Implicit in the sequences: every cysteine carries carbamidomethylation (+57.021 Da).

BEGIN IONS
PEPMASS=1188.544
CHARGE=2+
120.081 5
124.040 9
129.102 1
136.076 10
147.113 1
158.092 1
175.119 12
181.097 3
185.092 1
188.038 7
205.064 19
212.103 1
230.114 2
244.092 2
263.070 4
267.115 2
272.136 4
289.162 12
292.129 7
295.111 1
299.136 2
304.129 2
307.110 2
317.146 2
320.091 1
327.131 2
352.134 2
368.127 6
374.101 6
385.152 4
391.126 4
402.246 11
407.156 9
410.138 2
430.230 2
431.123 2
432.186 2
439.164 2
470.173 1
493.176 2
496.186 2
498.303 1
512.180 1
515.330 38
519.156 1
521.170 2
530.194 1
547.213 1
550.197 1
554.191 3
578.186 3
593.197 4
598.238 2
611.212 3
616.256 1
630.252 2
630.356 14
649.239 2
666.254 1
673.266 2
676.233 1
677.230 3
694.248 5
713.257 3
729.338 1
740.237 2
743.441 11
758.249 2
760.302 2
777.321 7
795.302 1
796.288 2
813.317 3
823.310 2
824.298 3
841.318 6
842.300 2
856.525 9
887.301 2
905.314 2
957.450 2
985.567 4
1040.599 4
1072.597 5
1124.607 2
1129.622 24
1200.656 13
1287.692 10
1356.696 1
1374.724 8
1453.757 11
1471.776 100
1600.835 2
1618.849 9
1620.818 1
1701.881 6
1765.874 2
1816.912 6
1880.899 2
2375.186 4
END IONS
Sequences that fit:
1. GM[+15.9949]YQDM[+15.9949]FPSSAGSEILDLLNR 0.99
PTMs: oxidation on M2 and oxidation on M6
Formula: C101H158N26O36S2
Calculated mass: 2375.0773 Da
Share of listed intensity explained: 78%
Cleavages seen: 19 of 20
Measured neutral mass: 2375.073 Da
Order not fixed by the main ion series: G1-M2
Labelled peaks: {"immonium F": 120.081, "immonium Y": 136.076, "y1-NH3": 158.092, "y1": 175.119, "int(PS)": 185.092, "b2": 205.064, "int(QD)": 244.092, "int(DM[+15.9949])": 263.070, "int(M[+15.9949]F-CO)": 267.115, "y2-NH3": 272.136, "y2": 289.162, "int(YQ)": 292.129, "int(M[+15.9949]F)": 295.111, "b3-CH4SO": 304.129, "b3": 368.127, "int(QDM[+15.9949])": 391.126, "y3": 402.246, "int(YQD)": 407.156, "int(DM[+15.9949]F)": 410.138, "b4-CH4SO": 432.186, "int(M[+15.9949]YQ)": 439.164, "b4": 496.186, "y4-NH3": 498.303, "y4": 515.330, "b5-CH4SO": 547.213, "int(M[+15.9949]YQD)": 554.191, "b5-H2O": 593.197, "b5": 611.212, "y5": 630.356, "b6-CH4SO": 694.248, "b6-H2O": 740.237, "y6": 743.441, "b6": 758.249, "b7-CH4SO": 841.318, "y7": 856.525, "b7-H2O": 887.301, "b7": 905.314, "y8": 985.567, "y9": 1072.597, "y10": 1129.622, "y11": 1200.656, "y12": 1287.692, "y13": 1374.724, "y14-H2O": 1453.757, "y14": 1471.776, "y15-H2O": 1600.835, "y15": 1618.849, "y16-CH4SO": 1701.881, "y16": 1765.874, "y17-CH4SO": 1816.912, "y17": 1880.899}

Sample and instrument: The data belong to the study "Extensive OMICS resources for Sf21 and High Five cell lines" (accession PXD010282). The study covers Spodoptera frugiperda and Trichoplusia ni. The sample: strain: Sf21; material: cells; extract: tryptic peptides, high pH reversed-phase prefractionated; method: MaxQuant Andromeda peak list, HCD FTMS. Proteins were proteolysed with trypsin. Multiply charged fragments may be listed at their singly charged m/z, since the data were charge-deconvoluted.